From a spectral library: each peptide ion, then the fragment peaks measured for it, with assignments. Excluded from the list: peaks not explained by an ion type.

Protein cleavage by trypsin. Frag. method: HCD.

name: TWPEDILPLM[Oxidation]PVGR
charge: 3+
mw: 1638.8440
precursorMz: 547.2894
mz_array: [428.26, 721.44, 342.13, 260.14, 785.43, 175.12, 455.22, 288.13, 575.30, 393.22, 159.09, 568.30, 511.30, 358.18, 742.35, 688.38]
intensity_array: [100, 89, 87, 83, 49, 42, 40, 35, 32, 27, 19, 18, 18, 15, 14, 13]
assignment: ["y4", "y7-CH4SO", "internal PED", "a2", "y7", "y1", "internal PEDI", "b2", "y5", "y7²⁺", "immonium W", "internal PEDIL", "y5-CH4SO", "internal PLM[Oxidation]", "b6", "y6"]
Reliability: near certain, 99%

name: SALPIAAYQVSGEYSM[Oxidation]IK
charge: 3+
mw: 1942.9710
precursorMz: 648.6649
mz_array: [136.08, 183.15, 930.42, 129.10, 159.08, 353.22, 282.18, 130.09, 147.11, 866.43, 131.08, 211.14, 843.40, 779.40, 657.33, 292.13, 494.26, 516.28, 965.49, 272.16, 1029.49, 624.38]
intensity_array: [100, 34, 31, 31, 28, 23, 22, 22, 21, 21, 19, 18, 15, 15, 14, 13, 12, 11, 10, 10, 9, 9]
assignment: ["immonium Y", "internal LP-CO", "y8", "y1-H2O", "b2", "internal PIAA", "internal ALP", "y1-NH3", "y1", "y8-CH4SO", "a2", "internal LP", "y7", "y7-CH4SO", "y5", "internal YQ", "y4", "internal PIAAY", "y9-CH4SO", "b3", "y9", "b7"]
Reliability: near certain, 99%

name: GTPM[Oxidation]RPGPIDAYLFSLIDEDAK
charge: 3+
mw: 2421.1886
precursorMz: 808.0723
mz_array: [136.08, 1037.52, 120.08, 890.45, 129.10, 690.33, 577.25, 147.11, 803.42, 1150.61, 131.08, 159.08, 546.27, 462.22, 218.15, 130.09, 1109.54, 974.51, 207.11, 235.11, 510.75]
intensity_array: [100, 80, 77, 68, 50, 44, 37, 34, 32, 25, 24, 23, 21, 20, 20, 19, 19, 19, 15, 13, 13]
assignment: ["immonium Y", "y9", "immonium F", "y8", "y1-H2O", "y6", "y5", "y1", "y7", "y10", "a2", "b2", "b11-H2O²⁺", "y4", "y2", "y1-NH3", "b11", "b10-CH4SO", "internal AY-CO", "internal AY", "b10-H2O²⁺"]
Reliability: near certain, 99%

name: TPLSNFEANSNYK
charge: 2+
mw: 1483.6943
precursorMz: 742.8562
mz_array: [136.08, 1173.52, 171.11, 199.11, 129.10, 183.15, 147.11, 696.33, 825.38, 972.44, 1086.49, 1286.60, 312.19, 625.30, 511.25, 130.09, 310.18, 692.33, 1156.50, 211.15]
intensity_array: [100, 25, 21, 20, 18, 17, 16, 14, 13, 12, 10, 10, 9, 8, 8, 7, 7, 7, 6, 6]
assignment: ["immonium Y", "y10", "a2", "b2", "y1-H2O", "internal PL-CO", "y1", "y6", "y7", "y8", "y9", "y11", "b3", "y5", "y4", "y1-NH3", "y2", "y12²⁺", "y10-NH3", "internal PL"]
Reliability: near certain, 99%